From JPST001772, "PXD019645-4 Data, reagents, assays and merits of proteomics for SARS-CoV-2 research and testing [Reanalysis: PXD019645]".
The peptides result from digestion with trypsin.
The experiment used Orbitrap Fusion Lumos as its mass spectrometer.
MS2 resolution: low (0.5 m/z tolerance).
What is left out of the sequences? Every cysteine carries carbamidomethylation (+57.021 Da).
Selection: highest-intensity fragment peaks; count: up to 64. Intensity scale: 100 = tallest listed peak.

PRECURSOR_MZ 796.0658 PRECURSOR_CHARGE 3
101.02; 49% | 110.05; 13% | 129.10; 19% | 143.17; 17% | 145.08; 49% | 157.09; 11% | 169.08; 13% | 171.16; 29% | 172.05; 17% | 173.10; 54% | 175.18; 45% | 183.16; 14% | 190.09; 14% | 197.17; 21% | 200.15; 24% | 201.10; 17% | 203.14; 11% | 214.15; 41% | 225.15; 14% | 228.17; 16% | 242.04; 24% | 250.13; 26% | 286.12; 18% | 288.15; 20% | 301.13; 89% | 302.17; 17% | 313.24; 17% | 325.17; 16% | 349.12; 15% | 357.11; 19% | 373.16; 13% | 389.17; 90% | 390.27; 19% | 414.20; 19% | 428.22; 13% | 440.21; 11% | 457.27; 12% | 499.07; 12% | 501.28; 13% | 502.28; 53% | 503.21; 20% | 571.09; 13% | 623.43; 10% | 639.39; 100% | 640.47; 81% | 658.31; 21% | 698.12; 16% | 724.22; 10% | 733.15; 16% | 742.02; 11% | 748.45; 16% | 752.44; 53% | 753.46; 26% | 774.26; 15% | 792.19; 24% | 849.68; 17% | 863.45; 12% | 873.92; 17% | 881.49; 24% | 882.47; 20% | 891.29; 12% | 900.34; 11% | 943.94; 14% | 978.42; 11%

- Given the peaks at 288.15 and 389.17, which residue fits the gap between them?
  A residue mass of 101.05, that of threonine (T), matches the observed gap of 101.02.

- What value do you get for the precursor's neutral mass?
  Neutral mass: 2385.176 Da; formula: (m/z − 1.00728) × 3.

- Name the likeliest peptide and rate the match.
  1. TAQLSSTDSTDGNLNELHITIR	almost certain, 99%

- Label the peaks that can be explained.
  639.39 = y5, 389.17 = y3, 301.13 = b3, 173.10 = b2, 752.44 = y6, 502.28 = y4, 145.08 = a2, 175.18 = y1, 881.49 = y7, 792.19 = y14 2+, 503.21 = y4 isotope, 288.15 = y2, 390.27 = y3 isotope, 414.20 = b4, 849.68 = y15 2+, 748.45 = y13 2+, 698.12 = y12 2+, 943.94 = y17 2+, 110.05 = immonium H, 501.28 = b5, 891.29 = b9, 157.09 = y1-H2O

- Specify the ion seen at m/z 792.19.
  Assignment for m/z 792.19: y14 2+, i.e. the last 14 residues (STDGNLNELHITIR), charge 2+.

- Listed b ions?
  b2, b3, b4, b5 and b9.

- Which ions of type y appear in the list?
  y1, y2, y3, y4, y5, y6, y7, y12, y13, y14, y15 and y17.